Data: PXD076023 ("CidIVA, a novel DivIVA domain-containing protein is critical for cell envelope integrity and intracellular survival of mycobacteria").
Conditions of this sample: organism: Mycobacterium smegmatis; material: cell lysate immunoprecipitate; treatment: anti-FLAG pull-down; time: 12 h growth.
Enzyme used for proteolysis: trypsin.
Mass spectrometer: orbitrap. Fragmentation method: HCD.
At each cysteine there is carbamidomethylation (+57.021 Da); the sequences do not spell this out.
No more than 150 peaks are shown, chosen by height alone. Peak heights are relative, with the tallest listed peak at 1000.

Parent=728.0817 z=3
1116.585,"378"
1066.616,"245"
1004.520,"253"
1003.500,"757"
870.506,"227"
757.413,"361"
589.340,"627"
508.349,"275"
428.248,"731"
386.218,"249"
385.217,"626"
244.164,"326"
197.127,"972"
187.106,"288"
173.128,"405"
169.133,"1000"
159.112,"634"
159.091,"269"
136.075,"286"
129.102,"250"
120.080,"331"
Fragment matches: 1003.500 is b10, 428.248 is y4, 589.340 is b6, 1116.585 is b11, 757.413 is y7, 244.164 is y2, 129.102 is y1-H2O, 1066.616 is y10, 870.506 is y8
Putative peptide: HGPIALIEDGLPVIVVMPSPK (confidence 0.90)
Theoretical neutral mass: 2181.2231 Da
Precursor error: +0.1 ppm
Share of listed intensity explained: 41%
Backbone bonds with an ion: 7 of 20
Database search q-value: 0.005
Precursor neutral mass: 2181.223 Da
Residues the ladder does not order: H1-L6, I7-G10, P12-V13, V15-M17, P18-S19, P20-K21